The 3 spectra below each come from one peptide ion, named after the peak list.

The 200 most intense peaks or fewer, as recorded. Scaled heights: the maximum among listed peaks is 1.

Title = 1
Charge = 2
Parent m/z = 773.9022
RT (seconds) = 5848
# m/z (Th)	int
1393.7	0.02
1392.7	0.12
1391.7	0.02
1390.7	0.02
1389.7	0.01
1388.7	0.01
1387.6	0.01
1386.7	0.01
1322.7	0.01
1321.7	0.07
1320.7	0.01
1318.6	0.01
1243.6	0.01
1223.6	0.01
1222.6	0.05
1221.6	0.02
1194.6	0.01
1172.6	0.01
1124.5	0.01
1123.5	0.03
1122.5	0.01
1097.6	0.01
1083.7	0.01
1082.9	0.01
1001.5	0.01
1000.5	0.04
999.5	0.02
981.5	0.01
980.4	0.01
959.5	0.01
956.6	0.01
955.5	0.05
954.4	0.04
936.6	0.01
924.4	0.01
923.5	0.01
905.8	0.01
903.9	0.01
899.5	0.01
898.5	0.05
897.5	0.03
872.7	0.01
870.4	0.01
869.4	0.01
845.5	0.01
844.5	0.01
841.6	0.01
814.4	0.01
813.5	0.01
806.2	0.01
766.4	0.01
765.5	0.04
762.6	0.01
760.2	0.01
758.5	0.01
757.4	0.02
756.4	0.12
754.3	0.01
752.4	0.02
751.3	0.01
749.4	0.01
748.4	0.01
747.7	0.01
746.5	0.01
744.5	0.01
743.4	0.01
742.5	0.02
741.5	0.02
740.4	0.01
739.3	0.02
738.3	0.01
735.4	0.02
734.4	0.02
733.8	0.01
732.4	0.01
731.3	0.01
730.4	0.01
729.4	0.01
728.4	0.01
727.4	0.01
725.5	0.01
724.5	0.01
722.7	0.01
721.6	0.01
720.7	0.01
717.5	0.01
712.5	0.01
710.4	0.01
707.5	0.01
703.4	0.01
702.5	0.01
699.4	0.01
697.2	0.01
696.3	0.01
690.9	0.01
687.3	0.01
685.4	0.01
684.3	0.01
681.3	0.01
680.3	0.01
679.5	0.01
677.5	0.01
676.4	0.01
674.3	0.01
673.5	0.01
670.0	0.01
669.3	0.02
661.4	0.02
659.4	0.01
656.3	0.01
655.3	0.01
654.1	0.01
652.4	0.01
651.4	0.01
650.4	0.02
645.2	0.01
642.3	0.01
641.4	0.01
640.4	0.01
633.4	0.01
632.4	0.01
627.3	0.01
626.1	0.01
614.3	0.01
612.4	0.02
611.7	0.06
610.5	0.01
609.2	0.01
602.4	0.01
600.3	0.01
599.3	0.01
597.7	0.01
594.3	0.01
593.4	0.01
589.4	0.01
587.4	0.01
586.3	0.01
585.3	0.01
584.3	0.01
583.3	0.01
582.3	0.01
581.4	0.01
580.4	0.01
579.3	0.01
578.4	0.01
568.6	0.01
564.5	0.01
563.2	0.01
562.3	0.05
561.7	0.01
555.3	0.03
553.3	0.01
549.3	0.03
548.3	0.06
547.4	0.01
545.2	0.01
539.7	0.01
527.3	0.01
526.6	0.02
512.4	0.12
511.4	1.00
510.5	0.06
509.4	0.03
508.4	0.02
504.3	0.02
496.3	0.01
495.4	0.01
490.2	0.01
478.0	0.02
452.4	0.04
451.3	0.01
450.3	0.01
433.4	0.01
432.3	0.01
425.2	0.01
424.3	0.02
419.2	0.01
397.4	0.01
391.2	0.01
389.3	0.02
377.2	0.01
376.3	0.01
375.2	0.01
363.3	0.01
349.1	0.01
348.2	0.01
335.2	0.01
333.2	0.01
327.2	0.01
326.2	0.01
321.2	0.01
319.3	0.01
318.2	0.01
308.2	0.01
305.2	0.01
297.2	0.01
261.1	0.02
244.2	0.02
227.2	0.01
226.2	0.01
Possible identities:
#1 (tmtpro)-AGDWYGPAVVAH	0.90
Formula: C66[13C]7H104N16[15N]2O19; Calculated monoisotopic mass: 1545.7901 Da; Mass error: -0.1 ppm; Organism: Homo sapiens; Observed mass: 1545.790 Da
Fragment matches:
548.3,b3
549.3,b3+i
650.4,y7
897.5,b5
954.4,b6
1221.6,b9
1391.7,b11

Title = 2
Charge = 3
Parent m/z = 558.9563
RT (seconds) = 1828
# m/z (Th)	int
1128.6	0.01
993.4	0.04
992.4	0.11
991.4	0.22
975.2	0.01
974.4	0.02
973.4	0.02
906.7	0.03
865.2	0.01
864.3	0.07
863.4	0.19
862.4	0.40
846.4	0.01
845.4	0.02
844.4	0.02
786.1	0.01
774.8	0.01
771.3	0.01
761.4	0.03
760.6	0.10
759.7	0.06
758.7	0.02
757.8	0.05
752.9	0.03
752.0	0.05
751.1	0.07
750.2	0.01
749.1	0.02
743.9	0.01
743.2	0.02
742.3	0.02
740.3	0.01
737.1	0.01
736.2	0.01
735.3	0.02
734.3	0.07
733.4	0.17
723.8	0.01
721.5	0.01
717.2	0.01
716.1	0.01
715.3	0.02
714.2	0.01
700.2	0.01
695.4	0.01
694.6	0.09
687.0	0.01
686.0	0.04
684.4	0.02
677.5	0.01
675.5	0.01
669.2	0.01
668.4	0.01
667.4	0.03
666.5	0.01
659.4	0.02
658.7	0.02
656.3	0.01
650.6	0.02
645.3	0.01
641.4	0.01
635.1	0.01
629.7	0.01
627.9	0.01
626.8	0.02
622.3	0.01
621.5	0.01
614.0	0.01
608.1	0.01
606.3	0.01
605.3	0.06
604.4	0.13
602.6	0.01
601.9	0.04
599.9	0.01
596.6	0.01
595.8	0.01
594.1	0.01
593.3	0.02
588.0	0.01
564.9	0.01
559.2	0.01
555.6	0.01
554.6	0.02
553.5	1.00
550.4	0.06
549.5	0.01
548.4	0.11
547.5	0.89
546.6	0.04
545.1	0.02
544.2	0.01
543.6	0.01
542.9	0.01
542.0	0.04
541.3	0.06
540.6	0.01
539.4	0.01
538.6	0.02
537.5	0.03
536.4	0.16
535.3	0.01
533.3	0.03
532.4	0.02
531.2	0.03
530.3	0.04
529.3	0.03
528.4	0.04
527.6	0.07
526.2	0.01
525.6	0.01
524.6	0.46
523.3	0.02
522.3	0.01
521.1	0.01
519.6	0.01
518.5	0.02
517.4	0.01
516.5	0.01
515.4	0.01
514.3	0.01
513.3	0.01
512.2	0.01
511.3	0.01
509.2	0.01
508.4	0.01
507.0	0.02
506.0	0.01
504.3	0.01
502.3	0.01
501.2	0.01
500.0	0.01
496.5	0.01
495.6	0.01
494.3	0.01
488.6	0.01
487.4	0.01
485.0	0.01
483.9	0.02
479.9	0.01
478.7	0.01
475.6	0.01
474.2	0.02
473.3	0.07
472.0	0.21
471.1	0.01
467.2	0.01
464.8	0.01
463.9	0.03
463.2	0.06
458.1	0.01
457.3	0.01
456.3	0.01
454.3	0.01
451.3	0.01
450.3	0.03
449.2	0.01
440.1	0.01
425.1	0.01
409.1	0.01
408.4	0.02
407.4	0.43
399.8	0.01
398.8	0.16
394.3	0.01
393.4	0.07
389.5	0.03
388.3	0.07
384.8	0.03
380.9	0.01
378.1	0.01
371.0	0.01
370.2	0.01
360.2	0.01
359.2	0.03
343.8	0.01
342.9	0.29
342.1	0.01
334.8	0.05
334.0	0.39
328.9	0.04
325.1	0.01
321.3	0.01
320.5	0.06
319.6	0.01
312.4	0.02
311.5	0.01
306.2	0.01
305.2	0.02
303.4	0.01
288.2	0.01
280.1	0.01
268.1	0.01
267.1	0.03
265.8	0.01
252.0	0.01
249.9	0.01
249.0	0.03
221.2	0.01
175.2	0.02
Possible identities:
#1 (tmtpro)-KNHEEEMNALR	0.85
#2 K(tmtpro)NHEEEMNALR	0.10
The fragments leave the site open.
Formula: C63[13C]7H116N20[15N]2O23S; Calculated monoisotopic mass: 1673.8480 Da; Mass error: -0.6 ppm; Observed mass: 1673.847 Da
Fragment matches under the best match:
175.2,y1
342.9,b3^2
359.2,y3
407.4,b4^2
472.0,b5^2
473.3,y4
474.2,y4+i
530.3,b2-NH3
536.4,b6^2
547.5,b2
548.4,b2+i
601.9,b7^2
604.4,y5
605.3,y5+i
667.4,b3-NH3
668.4,b3-NH3+i
694.6,b9^2
733.4,y6
734.3,y6+i
751.1,b10^2
844.4,y7-H2O
862.4,y7
863.4,y7+i
973.4,y8-H2O
974.4,y8-H2O+i
991.4,y8
992.4,y8+i

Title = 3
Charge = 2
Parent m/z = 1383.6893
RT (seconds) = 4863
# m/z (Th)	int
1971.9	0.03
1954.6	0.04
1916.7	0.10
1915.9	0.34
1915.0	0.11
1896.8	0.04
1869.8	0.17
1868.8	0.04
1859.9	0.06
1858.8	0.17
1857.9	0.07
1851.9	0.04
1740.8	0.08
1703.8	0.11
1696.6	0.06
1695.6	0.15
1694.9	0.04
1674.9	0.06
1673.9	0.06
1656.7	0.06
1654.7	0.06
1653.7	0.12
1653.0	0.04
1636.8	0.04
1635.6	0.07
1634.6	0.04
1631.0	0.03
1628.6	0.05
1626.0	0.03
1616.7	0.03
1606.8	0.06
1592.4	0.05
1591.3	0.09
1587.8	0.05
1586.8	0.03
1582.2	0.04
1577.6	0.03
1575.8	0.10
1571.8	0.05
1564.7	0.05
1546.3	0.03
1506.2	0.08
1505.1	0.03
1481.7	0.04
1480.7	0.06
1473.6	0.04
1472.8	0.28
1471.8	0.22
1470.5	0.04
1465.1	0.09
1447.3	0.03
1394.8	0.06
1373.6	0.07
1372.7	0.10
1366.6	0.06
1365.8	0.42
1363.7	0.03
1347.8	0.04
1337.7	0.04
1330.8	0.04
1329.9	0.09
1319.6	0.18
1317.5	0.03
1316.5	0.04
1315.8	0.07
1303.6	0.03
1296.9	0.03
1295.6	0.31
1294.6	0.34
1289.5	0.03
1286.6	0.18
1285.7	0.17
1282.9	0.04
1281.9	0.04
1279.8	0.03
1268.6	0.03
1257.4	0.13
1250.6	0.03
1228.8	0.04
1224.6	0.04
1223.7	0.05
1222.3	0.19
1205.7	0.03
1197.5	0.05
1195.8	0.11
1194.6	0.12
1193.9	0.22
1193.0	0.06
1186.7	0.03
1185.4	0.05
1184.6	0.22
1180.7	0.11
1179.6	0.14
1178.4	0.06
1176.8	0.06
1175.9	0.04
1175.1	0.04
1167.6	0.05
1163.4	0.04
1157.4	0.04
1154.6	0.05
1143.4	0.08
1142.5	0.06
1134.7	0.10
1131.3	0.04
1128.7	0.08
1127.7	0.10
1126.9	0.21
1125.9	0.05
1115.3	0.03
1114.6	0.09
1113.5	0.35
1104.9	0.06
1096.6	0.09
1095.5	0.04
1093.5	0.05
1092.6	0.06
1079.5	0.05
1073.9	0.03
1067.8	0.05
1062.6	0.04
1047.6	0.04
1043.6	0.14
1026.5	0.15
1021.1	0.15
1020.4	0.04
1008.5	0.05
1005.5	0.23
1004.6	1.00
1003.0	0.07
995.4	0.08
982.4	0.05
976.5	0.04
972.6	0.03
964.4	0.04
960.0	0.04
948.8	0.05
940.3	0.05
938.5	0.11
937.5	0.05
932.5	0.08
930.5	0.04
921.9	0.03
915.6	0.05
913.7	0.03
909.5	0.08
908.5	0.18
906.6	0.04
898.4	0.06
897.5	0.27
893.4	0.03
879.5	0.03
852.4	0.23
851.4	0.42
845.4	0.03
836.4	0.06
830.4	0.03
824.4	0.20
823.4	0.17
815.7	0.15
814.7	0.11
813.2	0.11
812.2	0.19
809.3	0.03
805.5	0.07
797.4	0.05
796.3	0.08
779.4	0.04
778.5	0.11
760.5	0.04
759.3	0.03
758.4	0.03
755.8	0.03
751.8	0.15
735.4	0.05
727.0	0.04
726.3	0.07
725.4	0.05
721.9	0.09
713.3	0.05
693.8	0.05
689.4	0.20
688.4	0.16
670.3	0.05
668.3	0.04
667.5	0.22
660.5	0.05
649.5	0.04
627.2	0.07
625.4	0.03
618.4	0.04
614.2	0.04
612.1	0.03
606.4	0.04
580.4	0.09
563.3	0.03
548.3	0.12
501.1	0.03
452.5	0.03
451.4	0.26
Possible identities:
#1 (tmtpro)-TGGPAYGPSSDVSTASETESEK(tmtpro) as its M+1 isotope	0.99
Formula: C104[13C]14H187N25[15N]4O46; Calculated monoisotopic mass: 2764.3536 Da; Organism: Homo sapiens; Observed mass: 2765.364 Da (M+1 peak)
Fragment matches:
451.4,y1
452.5,y1+i
580.4,y2
667.5,y3
668.3,y3+i
670.3,b5-H2O
688.4,b5
778.5,y4-H2O
823.4,a6
851.4,b6
852.4,b6+i
879.5,y5-H2O
897.5,y5
898.4,y5+i
908.5,b7
909.5,b7+i
1005.5,b8
1008.5,y6-H2O
1026.5,y6
1092.6,b9
1093.5,b9+i
1095.5,y7-H2O
1096.6,y7-NH3
1113.5,y7
1114.6,y7+i
1167.6,y8-NH3
1179.6,b10
1184.6,y8
1268.6,y9-NH3
1285.7,y9
1294.6,b11
1295.6,b11+i
1372.7,y10
1373.6,y10+i
1471.8,y11
1480.7,b13
1481.7,b13+i
1586.8,y12
1857.9,y15
1868.8,b17
1915.0,y16

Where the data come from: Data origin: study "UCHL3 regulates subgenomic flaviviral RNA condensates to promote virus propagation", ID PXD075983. The sample analysed here came from Homo sapiens. The study asks which host proteins associate with Zika virus subgenomic flaviviral RNA (sfRNA) during infection. HEK293 cells expressing a BoxB-tagged sfRNA or a control RNA motif together with the BASU biotin ligase were infected with Zika virus or mock-infected, and biotinylated proteins were captured on streptavidin and quantified by isobaric-labelled LC-MS/MS. Recorded for this sample: strain: HEK293; material: streptavidin pulldown of cell lysate; extract: biotinylated proteins (BASU proximity labelling, streptavidin enrichment); mixed conditions: ZIKV sfRNA-BoxB or control RNA motif, Zika virus or mock infection. The digest was prepared with trypsin. MS instrument: Q Exactive HF | fragmentation: CID. The fragment scans are low resolution (about ±0.5 m/z).